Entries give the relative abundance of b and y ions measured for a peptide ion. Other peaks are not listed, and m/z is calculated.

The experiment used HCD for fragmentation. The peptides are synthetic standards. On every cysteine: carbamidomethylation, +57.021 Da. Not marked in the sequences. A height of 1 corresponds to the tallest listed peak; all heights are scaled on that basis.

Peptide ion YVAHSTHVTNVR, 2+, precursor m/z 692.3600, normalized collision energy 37
BEGIN PEAKS
175.119;0.210 <y1>
263.139;0.250 <b2>
274.187;0.060 <y2>
363.206;0.060 <y6 2+>
388.230;0.050 <y3>
457.246;0.080 <y8 2+>
471.235;0.080 <b4>
489.278;0.220 <y4>
525.776;0.300 <y9 2+>
558.267;0.060 <b5>
561.294;0.160 <y10 2+>
588.346;0.230 <y5>
610.828;0.070 <y11 2+>
725.405;0.400 <y6>
826.453;0.500 <y7>
913.485;1.000 <y8>
1050.544;0.210 <y9>
1121.581;0.300 <y10>
END PEAKS

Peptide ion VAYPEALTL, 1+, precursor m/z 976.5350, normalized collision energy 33
BEGIN PEAKS
171.113;0.240 <b2>
233.150;0.360 <y2>
334.176;0.270 <b3>
346.234;0.040 <y3>
417.271;0.040 <y4>
431.229;0.100 <b4>
560.271;0.170 <b5>
631.309;0.490 <b6>
643.366;1.000 <y6>
744.393;0.100 <b7>
806.429;0.220 <y7>
845.440;0.020 <b8>
END PEAKS

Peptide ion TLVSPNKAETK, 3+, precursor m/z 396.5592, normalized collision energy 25
BEGIN PEAKS
147.113;0.040 <y1>
215.139;0.310 <b2>
248.160;0.190 <y2>
314.207;0.010 <b3>
345.693;0.010 <y6 2+>
377.203;0.010 <y3>
394.219;1.000 <y7 2+>
437.735;0.710 <y8 2+>
448.240;0.050 <y4>
487.269;0.800 <y9 2+>
543.811;0.160 <y10 2+>
576.335;0.040 <y5>
690.378;0.050 <y6>
787.431;0.310 <y7>
874.463;0.070 <y8>
END PEAKS

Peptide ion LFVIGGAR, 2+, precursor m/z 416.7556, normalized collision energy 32
BEGIN PEAKS
175.119;0.090 <y1>
261.160;0.500 <b2>
303.178;0.040 <y3>
360.199;0.450 <y4>
473.283;0.700 <y5>
572.352;1.000 <y6>
719.420;0.200 <y7>
END PEAKS